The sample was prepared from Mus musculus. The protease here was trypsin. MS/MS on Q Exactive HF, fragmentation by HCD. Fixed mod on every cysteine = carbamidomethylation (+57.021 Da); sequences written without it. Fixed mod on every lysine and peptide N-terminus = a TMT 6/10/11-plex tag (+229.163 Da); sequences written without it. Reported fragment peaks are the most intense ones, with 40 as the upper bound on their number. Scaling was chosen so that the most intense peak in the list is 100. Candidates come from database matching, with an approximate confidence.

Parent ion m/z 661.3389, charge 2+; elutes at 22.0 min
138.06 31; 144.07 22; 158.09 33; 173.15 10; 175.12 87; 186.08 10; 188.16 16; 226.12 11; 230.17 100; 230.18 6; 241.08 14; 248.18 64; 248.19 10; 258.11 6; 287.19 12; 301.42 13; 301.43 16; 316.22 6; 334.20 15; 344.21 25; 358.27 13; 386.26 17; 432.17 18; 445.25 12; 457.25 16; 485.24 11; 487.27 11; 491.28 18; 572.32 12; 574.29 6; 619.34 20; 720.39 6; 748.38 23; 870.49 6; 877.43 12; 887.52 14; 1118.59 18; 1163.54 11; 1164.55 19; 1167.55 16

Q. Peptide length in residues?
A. The peptide is 9 residues long.

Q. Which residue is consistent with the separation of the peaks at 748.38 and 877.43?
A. Peak-to-peak difference 129.05; matches glutamate (E), residue mass 129.04.

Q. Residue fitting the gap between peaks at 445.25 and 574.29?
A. A difference of 129.04 is observed; it matches glutamate (E), residue mass 129.04.

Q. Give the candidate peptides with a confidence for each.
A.
- NFQEEQAAR 99%

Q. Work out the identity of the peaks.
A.
| m/z | ion |
|---|---|
| 158.09 | y1-NH3 |
| 175.12 | y1 |
| 230.17 | tag ion |
| 316.22 | a1 |
| 344.21 | b1 |
| 445.25 | y4 |
| 491.28 | b2 |
| 574.29 | y5 |
| 619.34 | b3 |
| 720.39 | a4 |
| 748.38 | b4 |
| 877.43 | b5 |

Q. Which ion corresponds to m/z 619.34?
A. m/z 619.34 = b3; the first 3 residues (NFQ), charge 1+.

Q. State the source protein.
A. Ras and Rab interactor 2 (Rin2, Q9D684), residues 759 to 767.

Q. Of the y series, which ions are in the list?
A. y1, y4 and y5.

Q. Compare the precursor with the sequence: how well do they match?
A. Error +0.6 ppm vs. calculated m/z 661.3385.